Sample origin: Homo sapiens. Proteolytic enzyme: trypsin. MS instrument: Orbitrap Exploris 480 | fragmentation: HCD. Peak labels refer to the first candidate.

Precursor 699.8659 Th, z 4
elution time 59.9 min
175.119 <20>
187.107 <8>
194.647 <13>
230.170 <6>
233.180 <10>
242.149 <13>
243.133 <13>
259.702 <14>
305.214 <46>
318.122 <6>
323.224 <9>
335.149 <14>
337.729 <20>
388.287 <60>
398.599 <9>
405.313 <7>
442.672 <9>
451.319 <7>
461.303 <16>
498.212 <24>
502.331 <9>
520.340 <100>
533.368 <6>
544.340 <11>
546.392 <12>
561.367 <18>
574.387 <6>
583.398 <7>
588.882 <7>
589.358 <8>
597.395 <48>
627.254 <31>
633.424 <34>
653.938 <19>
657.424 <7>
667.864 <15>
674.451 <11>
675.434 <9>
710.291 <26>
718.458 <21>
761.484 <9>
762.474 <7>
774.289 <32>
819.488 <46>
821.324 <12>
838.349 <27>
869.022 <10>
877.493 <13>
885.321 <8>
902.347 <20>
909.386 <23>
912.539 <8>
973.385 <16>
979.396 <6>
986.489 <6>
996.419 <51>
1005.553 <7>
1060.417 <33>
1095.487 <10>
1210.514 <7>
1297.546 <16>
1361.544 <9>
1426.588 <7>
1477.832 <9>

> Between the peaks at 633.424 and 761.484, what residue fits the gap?
Gap: 128.060 | Match: glutamine (Q) | Residue mass: 128.059

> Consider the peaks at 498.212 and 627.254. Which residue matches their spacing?
That is a gap of 129.042, so it matches glutamate (E) (residue mass 129.043).

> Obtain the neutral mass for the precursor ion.
Neutral mass = 4 × (m/z − 1.00728) = 2795.434 Da.

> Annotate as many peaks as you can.
520.340,b2
996.419,y8-CH4SO
597.395,b5^2
819.488,b9^2
305.214,intact tag
633.424,b3
1060.417,y8
774.289,y5
627.254,y4
838.349,y6-CH4SO
710.291,y5-CH4SO
498.212,y3
909.386,y7-CH4SO
718.458,b7^2
175.119,y1
902.347,y6
653.938,b6^2
561.367,internal-QK(tmtpro)
1297.546,y11-CH4SO
973.385,y7
335.149,y2
242.149,internal-IQ
243.133,internal-LE
546.392,internal-K(tmtpro)I
674.451,internal-K(tmtpro)IQ
869.022,b10^2
1095.487,y9-CH4SO
502.331,b2-H2O
442.672,y6-H2O^2
398.599,b5^3
675.434,internal-K(tmtpro)LE
1361.544,y11
761.484,b4
885.321,y6-NH3
187.107,internal-VS
912.539,b11^2
588.882,b5-NH3^2
657.424,internal-K(tmtpro)LE-H2O
1210.514,y10-CH4SO
1426.588,y12-CH4SO
318.122,y2-NH3
533.368,internal-QK(tmtpro)-CO

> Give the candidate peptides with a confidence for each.
SK(tmtpro)IQK(tmtpro)LESDVSAQM(ox)EYC(cam)R (very high, 99%)

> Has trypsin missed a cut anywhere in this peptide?
2, located after K2 and K5.